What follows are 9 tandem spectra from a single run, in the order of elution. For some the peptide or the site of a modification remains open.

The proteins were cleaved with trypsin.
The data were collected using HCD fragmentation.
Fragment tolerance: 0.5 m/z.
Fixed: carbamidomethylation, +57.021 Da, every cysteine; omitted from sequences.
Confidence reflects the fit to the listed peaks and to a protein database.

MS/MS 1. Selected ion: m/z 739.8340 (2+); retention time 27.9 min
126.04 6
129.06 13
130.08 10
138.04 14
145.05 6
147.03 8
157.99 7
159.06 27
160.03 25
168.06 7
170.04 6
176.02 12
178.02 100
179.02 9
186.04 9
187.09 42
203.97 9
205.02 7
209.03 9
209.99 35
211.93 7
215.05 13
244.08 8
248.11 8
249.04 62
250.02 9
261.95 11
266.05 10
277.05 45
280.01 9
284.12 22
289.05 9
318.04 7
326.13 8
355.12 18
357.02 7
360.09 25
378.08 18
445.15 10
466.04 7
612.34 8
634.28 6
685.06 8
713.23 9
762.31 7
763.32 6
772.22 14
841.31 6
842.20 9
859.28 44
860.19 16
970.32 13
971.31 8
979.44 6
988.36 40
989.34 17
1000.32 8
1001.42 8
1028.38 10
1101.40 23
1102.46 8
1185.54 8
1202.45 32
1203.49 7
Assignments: 147.03 y1, 284.12 y2, 355.12 y3, 612.34 y5, 772.22 y6, 859.28 y7, 988.36 y8, 1101.40 y9, 1202.45 y10, 277.05 b2, 378.08 b3, 129.06 y1-H2O, 266.05 y2-H2O, 841.31 y7-H2O, 842.20 y7-NH3, 970.32 y8-H2O, 1185.54 y10-NH3, 360.09 b3-H2O, 249.04 a2, 860.19 y7+i, 989.34 y8+i, 1102.46 y9+i, 1203.49 y10+i
Peptide candidates:
  FETLESCQEAHK	very strong
Modified residues: only the fixed ones
Formula: C62H95N17O23S
Share of listed intensity explained: 47%

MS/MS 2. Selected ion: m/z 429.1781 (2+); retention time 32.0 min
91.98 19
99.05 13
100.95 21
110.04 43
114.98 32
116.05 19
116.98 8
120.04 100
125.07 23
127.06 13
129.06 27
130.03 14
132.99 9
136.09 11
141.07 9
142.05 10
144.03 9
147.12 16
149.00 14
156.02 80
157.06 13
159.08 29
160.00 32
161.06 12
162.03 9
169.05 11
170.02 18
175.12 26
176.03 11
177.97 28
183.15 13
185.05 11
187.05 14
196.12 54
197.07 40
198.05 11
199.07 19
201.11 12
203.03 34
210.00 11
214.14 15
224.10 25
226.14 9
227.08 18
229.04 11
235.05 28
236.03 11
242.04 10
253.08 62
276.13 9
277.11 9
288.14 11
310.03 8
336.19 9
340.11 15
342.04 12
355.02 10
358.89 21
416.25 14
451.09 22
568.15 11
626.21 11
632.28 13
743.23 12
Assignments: no assignments
Peptide candidates: no confident match

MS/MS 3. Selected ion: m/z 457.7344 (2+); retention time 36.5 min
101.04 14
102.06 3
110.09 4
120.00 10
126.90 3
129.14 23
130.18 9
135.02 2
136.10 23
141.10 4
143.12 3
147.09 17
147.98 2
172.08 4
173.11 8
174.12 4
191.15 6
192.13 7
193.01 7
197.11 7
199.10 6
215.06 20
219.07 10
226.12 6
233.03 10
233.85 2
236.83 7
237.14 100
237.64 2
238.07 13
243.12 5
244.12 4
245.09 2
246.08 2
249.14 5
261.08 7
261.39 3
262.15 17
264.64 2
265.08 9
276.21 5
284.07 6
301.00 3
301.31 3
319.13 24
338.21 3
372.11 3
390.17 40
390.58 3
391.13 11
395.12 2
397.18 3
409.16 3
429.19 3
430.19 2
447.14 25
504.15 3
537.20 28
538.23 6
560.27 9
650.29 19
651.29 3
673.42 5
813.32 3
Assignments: 147.09 y1, 262.15 y2, 319.13 y3, 390.17 y4, 537.20 y5, 650.29 y6, 813.32 y7, 265.08 b2, 129.14 y1-H2O, 372.11 y4-H2O, 237.14 a2, 120.00 F immonium, 136.10 Y immonium, 538.23 y5+i, 651.29 y6+i
Peptide candidates:
  TYIFAGDK	very strong
Modified residues: none
Formula: C43H63N9O13
Share of listed intensity explained: 54%

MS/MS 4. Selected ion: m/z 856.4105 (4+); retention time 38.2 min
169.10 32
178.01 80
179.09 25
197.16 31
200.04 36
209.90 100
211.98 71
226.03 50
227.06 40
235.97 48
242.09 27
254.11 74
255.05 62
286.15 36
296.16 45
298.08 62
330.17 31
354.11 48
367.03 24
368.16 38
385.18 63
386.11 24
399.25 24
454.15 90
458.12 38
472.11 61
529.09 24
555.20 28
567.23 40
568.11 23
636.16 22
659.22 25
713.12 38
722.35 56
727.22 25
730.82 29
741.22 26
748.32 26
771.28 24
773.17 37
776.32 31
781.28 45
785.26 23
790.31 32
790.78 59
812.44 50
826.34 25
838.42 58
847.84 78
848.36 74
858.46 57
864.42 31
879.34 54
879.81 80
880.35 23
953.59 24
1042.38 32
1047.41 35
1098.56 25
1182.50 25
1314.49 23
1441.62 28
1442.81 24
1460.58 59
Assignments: 1098.56 y10, 1460.58 y14, 730.82 y14^2, 879.81 y17^2, 847.84 y26^3, 200.04 b2, 458.12 b4, 529.09 b5, 864.42 b8-H2O, 1182.50 b25-H2O^2
Peptide candidates:
  AQEEAPQQPEAAAAATTPVTPAGHGHLEANSNEK	strong
Modified residues: none
Formula: C143H224N44O54
Share of listed intensity explained: 16%

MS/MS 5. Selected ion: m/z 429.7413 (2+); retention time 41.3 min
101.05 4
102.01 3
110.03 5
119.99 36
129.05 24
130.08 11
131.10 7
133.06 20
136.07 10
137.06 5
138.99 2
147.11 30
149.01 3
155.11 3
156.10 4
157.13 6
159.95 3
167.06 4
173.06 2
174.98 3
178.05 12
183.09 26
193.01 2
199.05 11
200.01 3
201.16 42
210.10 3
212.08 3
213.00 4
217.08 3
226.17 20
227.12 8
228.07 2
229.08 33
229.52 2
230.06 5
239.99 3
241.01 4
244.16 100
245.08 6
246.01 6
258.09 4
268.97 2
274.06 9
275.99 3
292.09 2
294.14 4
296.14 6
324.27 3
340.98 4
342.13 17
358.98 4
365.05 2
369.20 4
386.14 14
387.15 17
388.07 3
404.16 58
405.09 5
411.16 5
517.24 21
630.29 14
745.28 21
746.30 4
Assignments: 147.11 y1, 244.16 y2, 404.16 y3, 517.24 y4, 630.29 y5, 745.28 y6, 229.08 b2, 342.13 b3, 129.05 y1-H2O, 226.17 y2-H2O, 386.14 y3-H2O, 387.15 y3-NH3, 201.16 a2, 388.07 y3-NH3+i, 405.09 y3+i, 746.30 y6+i
Peptide candidates:
  LDIICPK	very strong
Modified residues: only the fixed ones
Formula: C38H67N9O11S
Share of listed intensity explained: 60%

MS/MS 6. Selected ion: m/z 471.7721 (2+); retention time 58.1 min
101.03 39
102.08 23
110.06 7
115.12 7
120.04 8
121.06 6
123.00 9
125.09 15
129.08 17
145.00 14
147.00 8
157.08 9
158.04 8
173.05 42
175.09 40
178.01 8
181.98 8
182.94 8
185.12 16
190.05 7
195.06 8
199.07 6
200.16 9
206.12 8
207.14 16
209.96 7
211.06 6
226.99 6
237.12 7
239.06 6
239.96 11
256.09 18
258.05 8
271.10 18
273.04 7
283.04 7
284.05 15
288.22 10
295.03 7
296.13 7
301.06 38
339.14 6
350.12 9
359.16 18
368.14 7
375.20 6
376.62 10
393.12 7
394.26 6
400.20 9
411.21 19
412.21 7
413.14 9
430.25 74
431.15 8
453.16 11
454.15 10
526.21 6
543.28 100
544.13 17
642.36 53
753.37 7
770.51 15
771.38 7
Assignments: 175.09 y1, 288.22 y2, 375.20 y3, 543.28 y5, 200.16 b2, 400.20 b4, 157.08 y1-H2O, 271.10 y2-NH3, 526.21 y5-NH3, 181.98 b2-H2O, 453.16 b5-H2O, 101.03 a1, 301.06 a3, 544.13 y5+i
Peptide candidates:
  KAEAAPSIR	strong
Modified residues: none
Formula: C40H71N13O13
Share of listed intensity explained: 34%

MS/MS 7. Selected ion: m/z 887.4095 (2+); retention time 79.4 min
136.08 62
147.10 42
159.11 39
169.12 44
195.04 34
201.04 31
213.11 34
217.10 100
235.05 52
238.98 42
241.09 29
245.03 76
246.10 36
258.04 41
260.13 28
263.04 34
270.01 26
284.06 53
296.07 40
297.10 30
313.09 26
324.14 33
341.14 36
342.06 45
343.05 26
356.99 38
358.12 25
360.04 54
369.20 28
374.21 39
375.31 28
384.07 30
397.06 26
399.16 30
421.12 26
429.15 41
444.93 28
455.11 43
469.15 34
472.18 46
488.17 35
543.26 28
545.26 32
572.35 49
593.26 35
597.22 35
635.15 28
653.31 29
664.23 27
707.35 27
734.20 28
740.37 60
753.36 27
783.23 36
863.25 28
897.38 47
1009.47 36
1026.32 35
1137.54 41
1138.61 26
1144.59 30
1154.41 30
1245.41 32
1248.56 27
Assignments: 147.10 y1, 374.21 y3, 488.17 y4, 734.20 y6, 897.38 y7, 1026.32 y8, 263.04 b2, 360.04 b3, 245.03 b2-H2O, 342.06 b3-H2O, 235.05 a2, 1154.41 y9 or b9-NH3, 136.08 Y immonium
Peptide candidates:
  DFPFLQEYMDNVQK	strong
Modified residues: none
Formula: C81H116N18O25S
Share of listed intensity explained: 24%

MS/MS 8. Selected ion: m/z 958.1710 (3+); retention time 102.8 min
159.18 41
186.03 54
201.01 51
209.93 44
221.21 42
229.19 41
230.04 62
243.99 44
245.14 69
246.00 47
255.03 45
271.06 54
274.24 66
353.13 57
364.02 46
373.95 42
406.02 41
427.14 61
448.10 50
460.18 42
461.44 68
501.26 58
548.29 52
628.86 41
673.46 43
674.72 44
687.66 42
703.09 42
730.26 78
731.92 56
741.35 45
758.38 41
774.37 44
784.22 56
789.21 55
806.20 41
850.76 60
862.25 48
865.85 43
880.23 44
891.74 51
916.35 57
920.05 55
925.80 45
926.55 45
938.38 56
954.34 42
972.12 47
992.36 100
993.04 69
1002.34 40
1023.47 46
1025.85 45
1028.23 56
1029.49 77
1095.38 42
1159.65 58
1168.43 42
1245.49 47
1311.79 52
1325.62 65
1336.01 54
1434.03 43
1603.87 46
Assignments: no assignments
Peptide candidates: unassigned

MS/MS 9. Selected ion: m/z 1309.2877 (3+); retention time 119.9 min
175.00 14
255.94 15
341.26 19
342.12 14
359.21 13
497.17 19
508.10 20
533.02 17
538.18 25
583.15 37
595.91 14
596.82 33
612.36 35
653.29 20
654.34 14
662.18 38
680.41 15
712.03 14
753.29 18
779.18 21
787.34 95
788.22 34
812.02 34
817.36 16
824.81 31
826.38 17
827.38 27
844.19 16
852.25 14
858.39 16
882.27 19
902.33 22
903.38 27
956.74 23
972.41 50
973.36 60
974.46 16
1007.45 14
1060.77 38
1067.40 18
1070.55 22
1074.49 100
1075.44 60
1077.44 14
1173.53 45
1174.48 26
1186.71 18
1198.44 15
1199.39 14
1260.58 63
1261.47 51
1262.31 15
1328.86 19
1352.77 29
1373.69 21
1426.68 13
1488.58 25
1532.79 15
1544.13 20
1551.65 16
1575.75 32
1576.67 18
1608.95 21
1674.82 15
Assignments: 175.00 y1, 583.15 y5, 787.34 y7, 902.33 y8, 973.36 y9, 1074.49 y10, 1173.53 y11, 1260.58 y12, 1373.69 y13, 1488.58 y14, 1575.75 y15, 1674.82 y16, 1352.77 y25^2, 826.38 b16^2, 1426.68 b27^2, 662.18 b6-H2O, 903.38 b9-H2O, 788.22 y7+i, 974.46 y9+i, 1075.44 y10+i, 1174.48 y11+i, 1261.47 y12+i, 1576.67 y15+i
Peptide candidates:
  FCGDTVPGSITSEGNELLVQFVSDLSVTADGFSASYR	strong
Modified residues: only the fixed ones
Formula: C171H261N43O61S
Share of listed intensity explained: 51%